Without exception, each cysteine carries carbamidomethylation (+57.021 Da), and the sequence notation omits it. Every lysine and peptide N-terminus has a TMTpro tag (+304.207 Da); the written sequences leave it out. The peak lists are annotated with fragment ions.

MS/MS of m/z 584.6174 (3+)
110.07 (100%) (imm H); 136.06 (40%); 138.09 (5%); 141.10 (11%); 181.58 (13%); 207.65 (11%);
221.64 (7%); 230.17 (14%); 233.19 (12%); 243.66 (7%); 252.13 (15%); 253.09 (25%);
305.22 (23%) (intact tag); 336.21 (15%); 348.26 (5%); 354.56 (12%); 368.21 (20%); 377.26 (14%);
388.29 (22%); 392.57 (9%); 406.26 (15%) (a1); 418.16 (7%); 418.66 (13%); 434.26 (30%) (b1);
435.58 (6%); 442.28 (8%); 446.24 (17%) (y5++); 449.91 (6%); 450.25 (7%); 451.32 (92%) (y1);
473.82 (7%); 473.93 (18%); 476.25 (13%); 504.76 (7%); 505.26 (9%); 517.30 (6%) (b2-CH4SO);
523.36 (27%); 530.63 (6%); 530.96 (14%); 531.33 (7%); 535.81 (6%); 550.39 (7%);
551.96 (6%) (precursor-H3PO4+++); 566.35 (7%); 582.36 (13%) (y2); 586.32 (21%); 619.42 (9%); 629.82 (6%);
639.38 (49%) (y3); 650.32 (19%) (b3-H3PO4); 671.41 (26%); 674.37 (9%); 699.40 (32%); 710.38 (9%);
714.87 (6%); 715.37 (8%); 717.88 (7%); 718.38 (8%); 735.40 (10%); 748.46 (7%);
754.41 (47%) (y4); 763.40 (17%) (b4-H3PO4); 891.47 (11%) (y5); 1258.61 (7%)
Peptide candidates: {"EM(+15.99)S(+79.97)IHDGMK": "almost certain, 99%"}
Formula: C58[13C]14H121N14[15N]4O25PS2
Matched intensity: 43%
Backbone bonds with an ion: 6 of 8
Organism: Plasmodium falciparum
Observed mass: 1750.830 Da

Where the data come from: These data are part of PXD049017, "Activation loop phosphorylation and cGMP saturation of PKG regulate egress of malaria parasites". The sample was sourced from Plasmodium falciparum 3D7. Recorded for this sample: strain: 3D7; material: schizonts; treatment: compound 2 for 2 h then washout for 15 min; extract: phosphopeptides (SMOAC TiO2 and Fe-NTA), high pH reversed-phase fraction; tmt mix: PKG-GFP control, pkg T695A and pkg T695E lines (rapamycin treated), 3 biological x 2 technical replicates; fraction: 4. Digest: trypsin. Spectra were recorded on Orbitrap Eclipse using HCD fragmentation.